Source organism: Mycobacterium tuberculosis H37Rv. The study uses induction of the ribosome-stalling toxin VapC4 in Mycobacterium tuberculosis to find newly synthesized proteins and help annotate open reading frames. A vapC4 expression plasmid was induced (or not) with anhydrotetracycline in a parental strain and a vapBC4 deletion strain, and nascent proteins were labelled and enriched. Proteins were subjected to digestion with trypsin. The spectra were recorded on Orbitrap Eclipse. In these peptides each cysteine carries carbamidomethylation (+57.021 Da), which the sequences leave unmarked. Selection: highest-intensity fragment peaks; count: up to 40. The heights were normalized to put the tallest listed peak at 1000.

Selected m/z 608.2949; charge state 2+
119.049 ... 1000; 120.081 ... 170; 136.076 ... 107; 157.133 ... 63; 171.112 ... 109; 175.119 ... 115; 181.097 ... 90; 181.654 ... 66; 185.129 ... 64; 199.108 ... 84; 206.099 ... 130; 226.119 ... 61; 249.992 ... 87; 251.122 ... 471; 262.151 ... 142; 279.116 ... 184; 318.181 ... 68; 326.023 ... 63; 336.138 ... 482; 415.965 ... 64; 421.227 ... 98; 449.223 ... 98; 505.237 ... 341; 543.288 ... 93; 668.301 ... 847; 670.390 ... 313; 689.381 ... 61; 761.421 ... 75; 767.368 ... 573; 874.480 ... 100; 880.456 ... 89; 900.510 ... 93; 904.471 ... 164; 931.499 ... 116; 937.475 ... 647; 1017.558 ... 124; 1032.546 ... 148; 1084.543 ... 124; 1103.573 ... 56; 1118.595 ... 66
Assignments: 175.119 (y1 +R), 262.151 (y2 +S), 505.237 (y5 +GGE), 668.301 (y6 +Y), 767.368 (y7 +V), 880.456 (y8 +L), 937.475 (y9 +G), 1084.543 (y10 +F), 279.116 (b2 +MF), 336.138 (b3 +G), 449.223 (b4 +L), 251.122 (a2), 421.227 (a4), 171.112 (GL internal), 318.181 (FGL internal), 120.081 (imm F), 136.076 (imm Y)
Matches:
1. MFGLVYGGESR | 0.99
Formula: C54H82N14O16S; Matched intensity: 59%; Cleavages seen: 8 of 10; Taxon: Mycobacterium tuberculosis; Precursor neutral mass: 1214.575 Da